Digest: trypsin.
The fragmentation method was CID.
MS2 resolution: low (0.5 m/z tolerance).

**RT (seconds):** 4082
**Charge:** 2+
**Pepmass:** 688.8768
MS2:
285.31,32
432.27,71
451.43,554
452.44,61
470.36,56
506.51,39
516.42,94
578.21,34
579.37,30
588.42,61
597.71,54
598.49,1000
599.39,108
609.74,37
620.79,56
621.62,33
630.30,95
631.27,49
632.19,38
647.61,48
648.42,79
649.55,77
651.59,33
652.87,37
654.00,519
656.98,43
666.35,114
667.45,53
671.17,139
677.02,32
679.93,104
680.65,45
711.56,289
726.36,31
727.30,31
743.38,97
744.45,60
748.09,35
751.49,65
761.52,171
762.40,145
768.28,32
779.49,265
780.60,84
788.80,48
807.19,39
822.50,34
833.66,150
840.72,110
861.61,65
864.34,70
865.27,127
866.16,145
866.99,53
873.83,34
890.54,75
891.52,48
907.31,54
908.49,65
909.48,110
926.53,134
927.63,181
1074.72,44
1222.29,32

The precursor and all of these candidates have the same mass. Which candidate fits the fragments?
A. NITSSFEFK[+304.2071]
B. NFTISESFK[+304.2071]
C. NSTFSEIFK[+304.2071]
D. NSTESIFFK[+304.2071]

Chosen: C (NSTFSEIFK[+304.2071]).

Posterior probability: 99%
Peak annotations: 285.31 is b3-H2O; 432.27 is b4-H2O; 451.43 is y1; 452.44 is y1 isotope; 588.42 is y7++; 598.49 is y2; 599.39 is y2 isotope; 648.42 is b6-H2O; 666.35 is b6; 667.45 is b6 isotope; 679.93 is parent-H2O++; 711.56 is y3; 751.49 is a7; 761.52 is b7-H2O; 779.49 is b7; 780.60 is b7 isotope; 822.50 is y4-H2O; 840.72 is y4; 908.49 is b8-H2O; 909.48 is b8-NH3; 926.53 is b8; 927.63 is y5; 1074.72 is y6